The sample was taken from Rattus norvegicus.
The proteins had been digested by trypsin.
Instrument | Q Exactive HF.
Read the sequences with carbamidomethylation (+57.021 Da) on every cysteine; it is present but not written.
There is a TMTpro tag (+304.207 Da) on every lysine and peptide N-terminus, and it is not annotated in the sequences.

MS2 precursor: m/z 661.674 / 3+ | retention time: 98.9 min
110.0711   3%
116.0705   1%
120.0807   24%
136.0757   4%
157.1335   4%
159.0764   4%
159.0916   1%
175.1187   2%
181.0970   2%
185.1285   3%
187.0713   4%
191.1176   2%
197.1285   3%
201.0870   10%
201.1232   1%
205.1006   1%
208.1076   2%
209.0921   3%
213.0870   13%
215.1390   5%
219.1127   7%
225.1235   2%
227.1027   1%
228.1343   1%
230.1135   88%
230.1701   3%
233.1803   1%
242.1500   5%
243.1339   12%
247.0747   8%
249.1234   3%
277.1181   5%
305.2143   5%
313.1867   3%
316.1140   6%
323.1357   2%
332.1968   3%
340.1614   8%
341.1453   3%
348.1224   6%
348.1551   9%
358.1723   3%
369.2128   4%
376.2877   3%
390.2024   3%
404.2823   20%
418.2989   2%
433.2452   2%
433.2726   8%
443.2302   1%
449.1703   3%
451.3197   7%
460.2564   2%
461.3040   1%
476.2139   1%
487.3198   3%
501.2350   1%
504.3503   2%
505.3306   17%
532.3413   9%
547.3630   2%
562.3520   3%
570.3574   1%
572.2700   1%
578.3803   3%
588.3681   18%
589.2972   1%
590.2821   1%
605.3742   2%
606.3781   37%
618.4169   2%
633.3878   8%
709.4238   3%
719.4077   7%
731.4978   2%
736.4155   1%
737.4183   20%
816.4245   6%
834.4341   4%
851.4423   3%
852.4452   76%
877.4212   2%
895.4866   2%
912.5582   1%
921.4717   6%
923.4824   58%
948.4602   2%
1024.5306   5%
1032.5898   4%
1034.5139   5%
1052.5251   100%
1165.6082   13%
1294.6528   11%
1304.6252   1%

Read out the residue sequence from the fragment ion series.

Precursor at m/z 661.674 and 3+, hence neutral mass 1982.000 Da.

The b-ion series, read from the N-terminus, with a start of 1.007 (one proton):
b1 404.2823: +403.2750 = V with the terminal +304.21
b2 505.3306: +101.0483 = T
b3 606.3781: +101.0475 = T
b4 737.4183: +131.0402 = M
b5 852.4452: +115.0269 = D
b6 923.4824: +71.0372 = A
b7 1052.5251: +129.0427 = E
b8 1165.6082: +113.0831 = L/I
b9 1294.6528: +129.0446 = E
End of the b ladder to MH+ - H2O: 670.34 = a gap, not read here

The steps fix VTTMDAELE[gap 670.34], where a mass stands for residues that they leave open. I and L are not distinguished.

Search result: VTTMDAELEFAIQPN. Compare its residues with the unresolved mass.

670.34 = FAIQPN (calculated 670.344)
The peptide's calculated mass is 1981.999 Da.

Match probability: 0.99
Matched peaks: 120.0807 imm F; 157.1335 internal AI-CO; 159.0764 internal DA-CO; 185.1285 internal AI; 187.0713 internal DA; 191.1176 internal FA-CO; 201.0870 internal AE; 213.0870 y2-NH3; 215.1390 internal EL-CO; 219.1127 internal FA; 225.1235 internal EL-H2O; 230.1135 y2; 242.1500 internal IQ; 243.1339 internal EL; 247.0747 internal MD; 249.1234 internal EF-CO; 277.1181 internal EF; 305.2143 intact tag; 313.1867 internal AIQ; 316.1140 internal DAE; 332.1968 internal FAI; 340.1614 y3-H2O; 341.1453 y3-NH3; 348.1224 internal TMD; 348.1551 internal EFA; 358.1723 y3; 376.2877 a1; 390.2024 internal LEF; 404.2823 b1; 449.1703 internal TTMD; 460.2564 internal FAIQ; 487.3198 b2-H2O; 505.3306 b2; 578.3803 a3; 588.3681 b3-H2O; 606.3781 b3; 709.4238 a4; 719.4077 b4-H2O; 737.4183 b4; 834.4341 b5-H2O; 852.4452 b5; 895.4866 a6; 923.4824 b6; 1024.5306 a7; 1034.5139 b7-H2O; 1052.5251 b7; 1165.6082 b8; 1294.6528 b9